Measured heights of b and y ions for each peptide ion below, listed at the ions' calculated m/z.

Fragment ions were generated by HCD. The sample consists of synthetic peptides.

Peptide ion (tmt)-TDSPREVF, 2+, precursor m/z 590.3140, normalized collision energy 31
166.09 / 140 "y1"
265.15 / 60 "y2"
331.22 / 60 "b1"
393.72 / 160 "b5^2"
446.24 / 779 "b2"
458.24 / 300 "b6^2"
507.77 / 320 "b7^2"
533.28 / 290 "b3"
630.33 / 40 "b4"
647.35 / 110 "y5"
734.38 / 999 "y6"
849.41 / 90 "y7"

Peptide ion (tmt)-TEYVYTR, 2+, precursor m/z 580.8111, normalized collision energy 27
175.12 / 999 "y1"
276.17 / 70 "y2"
331.22 / 190 "b1"
439.23 / 40 "y3"
460.26 / 450 "b2"
623.32 / 330 "b3"
701.36 / 370 "y5"
722.39 / 649 "b4"
830.40 / 170 "y6"
885.46 / 380 "b5"
986.50 / 310 "b6"

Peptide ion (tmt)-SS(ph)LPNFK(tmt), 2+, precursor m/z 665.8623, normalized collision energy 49
317.20 / 999 "b1"
376.28 / 639 "y1"
484.20 / 30 "b2"
523.34 / 480 "y2"
637.39 / 220 "y3"
734.44 / 589 "y4"
847.52 / 70 "y5"

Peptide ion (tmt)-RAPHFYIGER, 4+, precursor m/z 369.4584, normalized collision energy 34
175.12 / 290 "y1"
229.16 / 10 "b2^2"
231.14 / 60 "b4^3"
277.68 / 30 "b3^2"
304.16 / 40 "y2"
346.21 / 999 "b4^2"
361.18 / 699 "y3"
386.27 / 20 "b1"
419.75 / 639 "b5^2"
474.27 / 320 "y4"
501.28 / 200 "b6^2"
554.36 / 40 "b3"
637.33 / 80 "y5"
691.42 / 60 "b4"
784.40 / 10 "y6"

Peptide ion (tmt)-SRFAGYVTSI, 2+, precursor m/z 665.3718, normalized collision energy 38
132.10 / 330 "y1"
219.13 / 899 "y2"
317.20 / 30 "b1"
320.18 / 120 "y3"
374.72 / 200 "b5^2"
456.25 / 999 "b6^2"
473.30 / 80 "b2"
505.78 / 799 "b7^2"
556.31 / 679 "b8^2"
582.31 / 40 "y5"
599.82 / 360 "b9^2"
620.37 / 20 "b3"
691.41 / 20 "b4"
710.37 / 10 "y7"
748.43 / 100 "b5"
911.49 / 400 "b6"
1010.56 / 180 "b7"
1013.54 / 10 "y9"
1111.61 / 80 "b8"
1198.64 / 30 "b9"

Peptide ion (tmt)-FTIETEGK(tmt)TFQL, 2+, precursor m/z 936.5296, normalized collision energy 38
260.16 / 40 "y2"
377.24 / 999 "b1"
407.23 / 10 "y3"
478.29 / 939 "b2"
508.28 / 20 "y4"
591.37 / 450 "b3"
682.89 / 420 "b8^2"
720.41 / 609 "b4"
733.42 / 390 "b9^2"
806.95 / 370 "b10^2"
821.46 / 220 "b5"
865.53 / 120 "y5"
870.98 / 500 "b11^2"
922.56 / 470 "y6"
950.50 / 310 "b6"
1007.52 / 120 "b7"
1051.60 / 130 "y7"
1152.65 / 280 "y8"
1281.69 / 250 "y9"
1394.77 / 120 "y10"
1495.82 / 160 "y11"

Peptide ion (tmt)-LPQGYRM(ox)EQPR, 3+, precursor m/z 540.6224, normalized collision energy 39
175.12 / 260 "y1"
272.17 / 290 "y2"
343.25 / 999 "b1"
400.23 / 270 "y3"
440.31 / 30 "b2"
472.78 / 200 "b6^2"
529.27 / 170 "y4"
546.30 / 20 "b7^2"
568.37 / 100 "b3"
590.78 / 20 "y9^2"
610.82 / 80 "b8^2"
625.39 / 160 "b4"
639.31 / 70 "y10^2"
674.85 / 60 "b9^2"
676.31 / 30 "y5"
788.45 / 40 "b5"

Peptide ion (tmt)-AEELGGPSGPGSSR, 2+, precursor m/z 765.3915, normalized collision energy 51
175.12 / 480 "y1"
262.15 / 130 "y2"
301.21 / 689 "b1"
349.18 / 60 "y3"
406.20 / 40 "y4"
430.25 / 859 "b2"
503.26 / 150 "y5"
559.29 / 999 "b3"
560.28 / 220 "y6"
647.31 / 30 "y7"
672.38 / 220 "b4"
729.40 / 330 "b5"
744.36 / 50 "y8"
786.42 / 320 "b6"
801.38 / 40 "y9"
858.41 / 60 "y10"
883.47 / 10 "b7"
970.50 / 20 "b8"
971.49 / 50 "y11"
1027.53 / 10 "b9"
1100.53 / 20 "y12"

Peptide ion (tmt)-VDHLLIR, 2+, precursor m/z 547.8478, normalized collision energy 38
175.12 / 819 "y1"
288.20 / 100 "y2"
329.24 / 170 "b1"
347.71 / 579 "b4^2"
401.29 / 70 "y3"
404.25 / 250 "b5^2"
444.27 / 879 "b2"
460.79 / 40 "b6^2"
514.37 / 60 "y4"
581.32 / 739 "b3"
651.43 / 999 "y5"
694.41 / 390 "b4"
766.46 / 160 "y6"
807.49 / 230 "b5"
920.58 / 110 "b6"

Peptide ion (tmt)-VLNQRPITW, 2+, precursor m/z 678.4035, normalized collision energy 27
205.10 / 140 "y1"
306.14 / 290 "y2"
329.24 / 579 "b1"
420.77 / 629 "b5^2"
442.32 / 190 "b2"
516.28 / 320 "y4"
525.83 / 270 "b7^2"
556.37 / 100 "b3"
576.36 / 809 "b8^2"
672.38 / 210 "y5"
684.42 / 230 "b4"
800.44 / 140 "y6"
840.53 / 280 "b5"
914.48 / 350 "y7"
1027.57 / 999 "y8"
1050.66 / 110 "b7"

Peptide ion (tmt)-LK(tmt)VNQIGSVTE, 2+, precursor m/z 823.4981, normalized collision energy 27
249.11 / 100 "y2"
343.25 / 50 "b1"
348.18 / 10 "y3"
492.23 / 20 "y5"
521.34 / 150 "b5^2"
577.89 / 400 "b6^2"
605.31 / 40 "y6"
606.40 / 200 "b7^2"
649.91 / 689 "b8^2"
699.45 / 999 "b9^2"
700.51 / 40 "b2"
733.37 / 10 "y7"
749.97 / 729 "b10^2"
799.58 / 50 "b3"
847.42 / 10 "y8"
913.62 / 50 "b4"
1041.68 / 100 "b5"
1154.77 / 110 "b6"
1211.79 / 50 "b7"
1298.82 / 50 "b8"
1303.74 / 40 "y10"
1397.89 / 50 "b9"

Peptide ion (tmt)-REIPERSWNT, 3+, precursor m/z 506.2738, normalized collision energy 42
120.07 / 354 "y1"
193.64 / 870 "b1^2"
234.11 / 64 "y2"
258.16 / 999 "b2^2"
314.70 / 274 "b3^2"
363.23 / 161 "b4^2"
386.27 / 161 "b1"
427.75 / 500 "b5^2"
505.80 / 258 "b6^2"
515.31 / 322 "b2"
549.32 / 210 "b7^2"
628.40 / 161 "b3"
642.36 / 210 "b8^2"
663.32 / 161 "y5"
699.38 / 258 "b9^2"
792.36 / 97 "y6"
889.42 / 758 "y7"
1002.50 / 161 "y8"
1131.54 / 64 "y9"

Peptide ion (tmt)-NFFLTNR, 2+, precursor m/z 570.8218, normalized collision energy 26
175.12 / 999 "y1"
289.16 / 90 "y2"
344.21 / 430 "b1"
390.21 / 80 "y3"
491.28 / 380 "b2"
503.29 / 150 "y4"
638.35 / 659 "b3"
650.36 / 280 "y5"
751.43 / 829 "b4"
797.43 / 410 "y6"
852.48 / 569 "b5"
966.52 / 589 "b6"